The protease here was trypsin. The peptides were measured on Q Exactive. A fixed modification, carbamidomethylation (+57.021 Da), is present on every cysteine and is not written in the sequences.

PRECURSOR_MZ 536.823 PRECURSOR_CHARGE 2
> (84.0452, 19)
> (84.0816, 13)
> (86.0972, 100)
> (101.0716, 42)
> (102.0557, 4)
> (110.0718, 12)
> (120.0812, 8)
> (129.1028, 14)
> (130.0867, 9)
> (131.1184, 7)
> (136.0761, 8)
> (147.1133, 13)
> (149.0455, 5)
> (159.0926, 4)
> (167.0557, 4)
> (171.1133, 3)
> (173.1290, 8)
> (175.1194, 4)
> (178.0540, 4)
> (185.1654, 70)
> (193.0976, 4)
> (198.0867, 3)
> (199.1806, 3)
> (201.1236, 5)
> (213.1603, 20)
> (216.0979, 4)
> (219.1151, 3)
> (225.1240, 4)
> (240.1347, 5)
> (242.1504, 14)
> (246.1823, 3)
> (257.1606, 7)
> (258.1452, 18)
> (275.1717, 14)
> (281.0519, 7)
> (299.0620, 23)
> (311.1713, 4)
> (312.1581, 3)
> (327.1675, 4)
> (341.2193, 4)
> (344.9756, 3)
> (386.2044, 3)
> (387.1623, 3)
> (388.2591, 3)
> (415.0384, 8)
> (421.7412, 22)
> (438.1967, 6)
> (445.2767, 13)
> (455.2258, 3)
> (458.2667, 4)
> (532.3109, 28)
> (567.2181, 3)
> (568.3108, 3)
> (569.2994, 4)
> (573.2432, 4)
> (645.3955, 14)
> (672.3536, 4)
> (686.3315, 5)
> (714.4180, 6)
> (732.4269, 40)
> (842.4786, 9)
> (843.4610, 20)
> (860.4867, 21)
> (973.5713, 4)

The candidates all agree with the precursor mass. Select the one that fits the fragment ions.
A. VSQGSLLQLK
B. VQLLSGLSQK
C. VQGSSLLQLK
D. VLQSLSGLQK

D.

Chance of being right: 0.99
Identified fragments:
m/z 84.0452: imm(Q-NH3)
m/z 84.0816: imm(K-NH3)
m/z 86.0972: imm(L/I)
m/z 101.0716: imm(Q)
m/z 129.1028: y1-H2O+
m/z 130.0867: y1-NH3+
m/z 147.1133: y1+
m/z 171.1133: int. GL
m/z 173.1290: int. SL-CO
m/z 185.1654: a2+
m/z 198.0867: int. QS-H2O
m/z 201.1236: int. SL
m/z 213.1603: b2+
m/z 216.0979: int. QS
m/z 242.1504: int. LQ
m/z 257.1606: y2-H2O+
m/z 258.1452: y2-NH3+
m/z 275.1717: y2+
m/z 341.2193: b3+
m/z 386.2044: int. SGLQ
m/z 388.2591: y3+
m/z 421.7412: y8-H2O++
m/z 445.2767: y4+
m/z 532.3109: y5+
m/z 645.3955: y6+
m/z 714.4180: y7-H2O+
m/z 732.4269: y7+
m/z 842.4786: y8-H2O+
m/z 843.4610: y8-NH3+
m/z 860.4867: y8+
m/z 973.5713: y9+